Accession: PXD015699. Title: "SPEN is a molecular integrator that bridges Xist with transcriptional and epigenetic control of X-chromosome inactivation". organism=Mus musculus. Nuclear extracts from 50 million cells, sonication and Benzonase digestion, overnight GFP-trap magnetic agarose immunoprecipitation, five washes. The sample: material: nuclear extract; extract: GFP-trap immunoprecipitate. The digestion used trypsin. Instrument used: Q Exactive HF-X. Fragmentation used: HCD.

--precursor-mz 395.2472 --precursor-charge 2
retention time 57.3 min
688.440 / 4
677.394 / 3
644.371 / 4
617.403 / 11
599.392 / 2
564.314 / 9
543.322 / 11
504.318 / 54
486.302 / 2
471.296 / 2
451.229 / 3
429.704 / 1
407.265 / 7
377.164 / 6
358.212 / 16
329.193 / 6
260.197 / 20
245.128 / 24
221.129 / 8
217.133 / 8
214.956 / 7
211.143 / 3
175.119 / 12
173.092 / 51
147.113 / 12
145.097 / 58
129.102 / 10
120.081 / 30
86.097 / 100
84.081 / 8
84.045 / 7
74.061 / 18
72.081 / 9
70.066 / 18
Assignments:
ion	m/z
imm P	70.066
a(1)	74.061
imm K-17	84.081
imm L/I	86.097
imm F	120.081
y(1)-18	129.102
a(2)	145.097
y(1)	147.113
b(2)	173.092
int(IP)	211.143
int(PF-28)	217.133
int(PF)	245.128
y(2)	260.197
int(IPF)	358.212
y(3)	407.265
int(IPFL)	471.296
y(4)	504.318
y(5)	617.403
y(6)	688.440
Plausible peptides:
- TAIPFLK (confidence 0.99)
Theoretical neutral mass: 788.4796 Da
Cleavages seen: 6 of 6
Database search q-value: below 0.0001
Order not fixed by the main ion series: none